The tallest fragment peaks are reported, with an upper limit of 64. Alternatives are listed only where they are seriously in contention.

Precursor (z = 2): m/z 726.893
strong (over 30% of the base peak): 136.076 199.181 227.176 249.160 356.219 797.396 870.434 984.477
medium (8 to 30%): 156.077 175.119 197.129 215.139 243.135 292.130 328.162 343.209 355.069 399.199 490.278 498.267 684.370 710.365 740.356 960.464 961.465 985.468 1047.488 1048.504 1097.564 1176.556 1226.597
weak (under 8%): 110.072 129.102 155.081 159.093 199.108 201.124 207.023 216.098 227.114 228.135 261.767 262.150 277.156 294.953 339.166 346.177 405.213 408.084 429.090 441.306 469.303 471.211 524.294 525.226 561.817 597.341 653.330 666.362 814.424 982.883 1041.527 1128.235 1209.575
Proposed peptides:
1. IIEINGQ(deam)SVVATAH (95%)
Matched intensity: 54% | Neutral mass: 1451.771 Da | Order not fixed by the main ion series: G6-Q7
Fragment annotation: imm(H) (110.072) | y1 (156.077) | a2 (199.181) | internal-IE-CO (215.139) | y2 (227.114) | b2 (227.176) | internal-IN (228.135) | internal-IE (243.135) | y3 (328.162) | b3 (356.219) | y4 (399.199) | a4 (441.306) | b4 (469.303) | y5 (498.267) | y6 (597.341) | y7-H2O (666.362) | y7 (684.370) | y9 (870.434) | y10 (984.477) | y11 (1097.564) | y12-NH3 (1209.575) | y12 (1226.597)

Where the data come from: Sample species: Homo sapiens. Fragmentation mode: HCD.